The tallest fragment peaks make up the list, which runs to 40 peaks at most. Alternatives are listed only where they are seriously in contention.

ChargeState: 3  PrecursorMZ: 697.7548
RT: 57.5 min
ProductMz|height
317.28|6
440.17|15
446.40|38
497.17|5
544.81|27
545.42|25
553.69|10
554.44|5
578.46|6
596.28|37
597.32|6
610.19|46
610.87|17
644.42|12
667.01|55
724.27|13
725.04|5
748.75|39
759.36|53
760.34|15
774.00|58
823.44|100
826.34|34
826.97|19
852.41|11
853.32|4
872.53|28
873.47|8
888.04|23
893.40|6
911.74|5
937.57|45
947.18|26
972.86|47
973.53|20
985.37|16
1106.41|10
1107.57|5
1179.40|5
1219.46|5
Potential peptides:
- VVAGIGVPQITAILDVVEVAK, 0.99
Modifications: none
Monoisotopic mass: 2090.2351 Da
Precursor error: +3.6 ppm
Matched intensity: 89%
Cleavages seen: 14 of 20
Source protein: Inosine-5'-monophosphate dehydrogenase (guaB, A0A5D0WJG9)
Protein positions: 307-327
Taxon: Acetobacterium wieringae
Neutral mass: 2090.243 Da
Matched peaks:
mz,ion
317.28,y3
446.40,y4
545.42,y5
644.42,y6
759.36,y7
872.53,y8
985.37,y9
748.75,y14++
826.34,y16++
911.74,y18++
947.18,y19++
440.17,b5
497.17,b6
596.28,b7
1106.41,b12
553.69,b12++
610.19,b13++
667.01,b14++
724.27,b15++
774.00,b16++
823.44,b17++
888.04,b18++
937.57,b19++
972.86,b20++
578.46,b7-H2O
544.81,b12-H2O++
597.32,b7 isotope
760.34,y7 isotope
873.47,y8 isotope
1107.57,b12 isotope

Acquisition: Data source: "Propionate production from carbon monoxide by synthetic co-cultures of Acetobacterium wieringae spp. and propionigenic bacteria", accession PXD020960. Organisms in this study: Acetobacterium wieringae and Anaerotignum neopropionicum DSM 3847. Experimental condition: strain: Acetobacterium wieringae strain JM + Anaerotignum neopropionicum DSM 3847; material: cell pellet; treatment: carbon monoxide with 20 mM acetate; medium: basal medium with 1 mM formate, 0.1 g/L yeast extract, 20 mM acetate, CO/N2/CO2 (50:30:20) headspace; time: day 4; extract: SDS lysate, in-gel trypsin digest; fraction: gel slice 2. Peptides were produced with trypsin as the protease. The mass spectrometer used was LTQ Orbitrap, with CID as the fragmentation method. Low-resolution MS/MS; allow 0.5 m/z on fragment masses.